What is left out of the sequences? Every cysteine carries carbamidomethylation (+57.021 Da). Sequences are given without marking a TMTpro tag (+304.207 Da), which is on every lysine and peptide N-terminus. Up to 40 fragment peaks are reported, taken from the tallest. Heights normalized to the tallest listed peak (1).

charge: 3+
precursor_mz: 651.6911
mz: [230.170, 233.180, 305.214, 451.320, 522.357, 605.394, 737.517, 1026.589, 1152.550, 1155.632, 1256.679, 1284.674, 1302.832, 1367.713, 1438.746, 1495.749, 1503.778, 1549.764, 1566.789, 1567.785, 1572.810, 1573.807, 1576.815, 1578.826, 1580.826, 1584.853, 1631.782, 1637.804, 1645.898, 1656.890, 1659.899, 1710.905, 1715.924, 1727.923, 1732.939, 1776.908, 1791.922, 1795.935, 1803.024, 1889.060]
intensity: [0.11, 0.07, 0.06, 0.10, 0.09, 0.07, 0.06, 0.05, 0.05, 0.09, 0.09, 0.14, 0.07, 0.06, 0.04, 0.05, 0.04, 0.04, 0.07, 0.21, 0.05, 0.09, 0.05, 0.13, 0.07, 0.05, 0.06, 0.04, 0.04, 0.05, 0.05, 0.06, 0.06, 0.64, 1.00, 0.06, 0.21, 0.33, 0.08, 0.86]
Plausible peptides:
1. KCEEEM[+15.9949]AK (90%)
Modified residues: oxidation on M6
Molecular formula: C64[13C]21H144N14[15N]6O26S2
Calculated mass: 1952.0529 Da
Explained intensity: 16%
Cleavages seen: 6 of 7
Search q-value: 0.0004
Organism: Python bivittatus
Neutral mass: 1952.051 Da
Order not shown by the fragments: C2-E3
What each peak is:
  451.320 y1
  522.357 y2
  737.517 b1
  1026.589 b3
  1155.632 b4
  1284.674 b5
  605.394 y3-CH4SO
  1152.550 y7-CH4SO
  1367.713 b6-CH4SO
  1438.746 b7-CH4SO
  1256.679 a5
  305.214 cleaved tag

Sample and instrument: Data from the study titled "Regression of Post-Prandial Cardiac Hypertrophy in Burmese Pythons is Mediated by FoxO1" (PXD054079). Organism of origin: Python bivittatus. Sample details: material: heart ventricle tissue; mixed: pooled feeding timepoints (TMT multiplex). Protein digestion was performed with trypsin. The experiment used Q Exactive HF-X as its mass spectrometer. Fragment peaks have been charge-reduced to 1+ wherever their charge could be determined.